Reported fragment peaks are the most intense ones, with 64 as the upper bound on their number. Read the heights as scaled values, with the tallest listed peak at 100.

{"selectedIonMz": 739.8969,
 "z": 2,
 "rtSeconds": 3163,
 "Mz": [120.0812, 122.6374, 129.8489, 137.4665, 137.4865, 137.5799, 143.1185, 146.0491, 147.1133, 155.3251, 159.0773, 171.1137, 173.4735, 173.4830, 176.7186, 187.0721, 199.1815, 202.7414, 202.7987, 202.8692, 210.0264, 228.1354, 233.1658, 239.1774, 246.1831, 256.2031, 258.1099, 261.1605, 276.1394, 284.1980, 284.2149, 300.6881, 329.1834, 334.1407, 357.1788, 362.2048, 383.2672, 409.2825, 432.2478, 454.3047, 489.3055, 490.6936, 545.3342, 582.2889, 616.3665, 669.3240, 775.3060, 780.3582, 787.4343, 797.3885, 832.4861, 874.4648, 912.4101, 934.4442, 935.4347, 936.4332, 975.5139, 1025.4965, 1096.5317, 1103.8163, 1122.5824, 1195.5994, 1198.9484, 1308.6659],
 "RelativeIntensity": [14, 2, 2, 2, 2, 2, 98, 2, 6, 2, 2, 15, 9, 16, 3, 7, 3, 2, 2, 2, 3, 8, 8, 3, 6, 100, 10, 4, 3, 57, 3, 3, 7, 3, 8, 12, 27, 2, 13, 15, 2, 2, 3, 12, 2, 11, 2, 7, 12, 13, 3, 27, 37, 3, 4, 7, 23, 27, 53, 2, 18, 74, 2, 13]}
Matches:
  [Carbamidomethyl]-ILVAIDQSGYSQK	85%
Formula: C65H107N17O22; Calculated mass: 1477.7777 Da; Mass error: +1.1 ppm; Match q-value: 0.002; Protein: Universal stress protein family (DVU_2100, Q72A97)
Fragment ions:
147.1133: y1
362.2048: y3
582.2889: y5
669.3240: y6
797.3885: y7
912.4101: y8
1025.4965: y9
1096.5317: y10
1195.5994: y11
171.1137: b1
284.1980: b2
383.2672: b3
454.3047: b4
780.3582: y7-NH3
143.1185: a1
256.2031: a2
357.1788: IDQ internal

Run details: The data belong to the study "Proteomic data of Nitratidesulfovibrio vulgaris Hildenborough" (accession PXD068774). Species: Nitratidesulfovibrio vulgaris str. Hildenborough. Sample conditions: strain: Hildenborough DSM 644; material: whole cell pellet; treatment: no sulfamethoxazole; dose: 0 µM; medium: hydrogen, acetate, sulfate; time: day 31, late stationary phase; extract: tryptic digest of crude extract. Digestion enzyme: trypsin. Fragmentation: HCD; instrument: Orbitrap Fusion.